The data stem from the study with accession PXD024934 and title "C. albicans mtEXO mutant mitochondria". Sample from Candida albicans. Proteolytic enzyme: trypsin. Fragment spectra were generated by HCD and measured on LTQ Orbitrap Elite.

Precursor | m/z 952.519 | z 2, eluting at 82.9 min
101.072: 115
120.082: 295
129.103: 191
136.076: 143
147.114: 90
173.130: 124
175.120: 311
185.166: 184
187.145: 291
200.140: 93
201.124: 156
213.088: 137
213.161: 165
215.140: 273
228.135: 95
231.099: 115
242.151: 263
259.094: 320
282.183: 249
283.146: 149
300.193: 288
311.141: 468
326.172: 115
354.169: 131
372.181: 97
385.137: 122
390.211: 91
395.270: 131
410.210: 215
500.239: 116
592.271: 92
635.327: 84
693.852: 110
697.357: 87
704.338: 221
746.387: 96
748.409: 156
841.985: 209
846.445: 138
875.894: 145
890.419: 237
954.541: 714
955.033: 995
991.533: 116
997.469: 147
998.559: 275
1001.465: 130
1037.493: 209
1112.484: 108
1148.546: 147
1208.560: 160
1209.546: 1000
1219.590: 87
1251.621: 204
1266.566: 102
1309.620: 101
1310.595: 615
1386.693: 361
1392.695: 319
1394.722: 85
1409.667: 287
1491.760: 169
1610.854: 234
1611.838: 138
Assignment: LVSIVGTQDKDLAGGFQR
Estimated confidence: probable
Close rivals: nothing close
Elemental formula: C83H138N24O27
Calculated monoisotopic mass: 1903.0163 Da
Share of listed intensity explained: 20%
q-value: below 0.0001
Observed mass: 1903.023 Da
Fragment annotation:
101.072: 115 Q immonium
120.082: 295 F immonium
129.103: 191 n/a
136.076: 143 n/a
147.114: 90 n/a
173.130: 124 n/a
175.120: 311 y1
185.166: 184 a2
187.145: 291 n/a
200.140: 93 n/a
201.124: 156 n/a
213.088: 137 n/a
213.161: 165 b2
215.140: 273 n/a
228.135: 95 n/a
231.099: 115 n/a
242.151: 263 n/a
259.094: 320 n/a
282.183: 249 b3-H2O
283.146: 149 n/a
300.193: 288 b3
311.141: 468 n/a
326.172: 115 n/a
354.169: 131 n/a
372.181: 97 n/a
385.137: 122 n/a
390.211: 91 n/a
395.270: 131 b4-H2O
410.210: 215 n/a
500.239: 116 n/a
592.271: 92 n/a
635.327: 84 y6
693.852: 110 n/a
697.357: 87 n/a
704.338: 221 n/a
746.387: 96 y14 2+
748.409: 156 y7
841.985: 209 n/a
846.445: 138 y16 2+
875.894: 145 n/a
890.419: 237 n/a
954.541: 714 n/a
955.033: 995 n/a
991.533: 116 y9
997.469: 147 n/a
998.559: 275 n/a
1001.465: 130 n/a
1037.493: 209 n/a
1112.484: 108 n/a
1148.546: 147 n/a
1208.560: 160 n/a
1209.546: 1000 n/a
1219.590: 87 n/a
1251.621: 204 n/a
1266.566: 102 n/a
1309.620: 101 n/a
1310.595: 615 n/a
1386.693: 361 n/a
1392.695: 319 y13
1394.722: 85 n/a
1409.667: 287 n/a
1491.760: 169 y14
1610.854: 234 n/a
1611.838: 138 n/a